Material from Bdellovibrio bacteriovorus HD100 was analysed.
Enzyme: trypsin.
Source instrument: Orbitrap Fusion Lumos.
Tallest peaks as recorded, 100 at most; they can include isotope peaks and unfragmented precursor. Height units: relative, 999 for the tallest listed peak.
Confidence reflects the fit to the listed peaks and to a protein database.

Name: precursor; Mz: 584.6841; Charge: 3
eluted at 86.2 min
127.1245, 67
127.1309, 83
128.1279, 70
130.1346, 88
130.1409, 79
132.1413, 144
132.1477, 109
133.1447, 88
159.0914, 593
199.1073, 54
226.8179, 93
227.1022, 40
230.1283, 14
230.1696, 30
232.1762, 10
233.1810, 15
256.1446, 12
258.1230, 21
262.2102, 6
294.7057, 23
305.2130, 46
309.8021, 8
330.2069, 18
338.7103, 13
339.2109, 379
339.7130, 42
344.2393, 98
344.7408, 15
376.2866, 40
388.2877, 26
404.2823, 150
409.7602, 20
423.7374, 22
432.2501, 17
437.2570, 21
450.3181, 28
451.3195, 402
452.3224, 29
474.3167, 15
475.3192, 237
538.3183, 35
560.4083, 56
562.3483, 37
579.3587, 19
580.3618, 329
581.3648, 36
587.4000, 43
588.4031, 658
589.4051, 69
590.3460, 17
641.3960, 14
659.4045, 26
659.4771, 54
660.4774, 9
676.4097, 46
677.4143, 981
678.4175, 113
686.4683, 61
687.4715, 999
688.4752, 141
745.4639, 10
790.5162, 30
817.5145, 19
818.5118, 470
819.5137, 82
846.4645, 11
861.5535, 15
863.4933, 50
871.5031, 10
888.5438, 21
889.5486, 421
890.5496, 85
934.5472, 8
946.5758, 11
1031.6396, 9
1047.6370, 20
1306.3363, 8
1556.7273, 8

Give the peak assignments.
127.1245 reporter | 127.1309 reporter | 128.1279 reporter | 130.1346 reporter | 130.1409 reporter | 132.1413 reporter | 132.1477 reporter | 133.1447 reporter | 159.0914 imm W | 199.1073 internal-PE-CO | 227.1022 internal-PE | 230.1283 internal-AW-CO | 258.1230 internal-AW | 305.2130 cleaved tag | 330.2069 y3-H2O++ | 339.2109 y3++ | 339.7130 y3++ isotope | 376.2866 a1+ | 404.2823 b1+ | 423.7374 y4-NH3++ | 432.2501 y4++ | 451.3195 y1+ | 452.3224 y1+ isotope | 475.3192 b2+ | 560.4083 a3+ | 562.3483 y2-H2O+ | 580.3618 y2+ | 581.3648 y2+ isotope | 588.4031 b3+ | 589.4051 b3+ isotope | 659.4045 y3-H2O+ | 659.4771 a4+ | 660.4774 a4+ isotope | 677.4143 y3+ | 678.4175 y3+ isotope | 687.4715 b4+ | 688.4752 b4+ isotope | 790.5162 a5+ | 818.5118 b5+ | 819.5137 b5+ isotope | 846.4645 y4-NH3+ | 861.5535 a6+ | 863.4933 y4+ | 889.5486 b6+ | 890.5496 b6+ isotope

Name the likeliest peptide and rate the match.
(+304.21)-VALVMAWPEK(+304.21)
Certainty: 0.99

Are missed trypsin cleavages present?
It has none.

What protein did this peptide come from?
Uncharacterized protein (Bd2436, Q6MKF8), residues 141 to 150.

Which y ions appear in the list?
y1, y2, y3 and y4.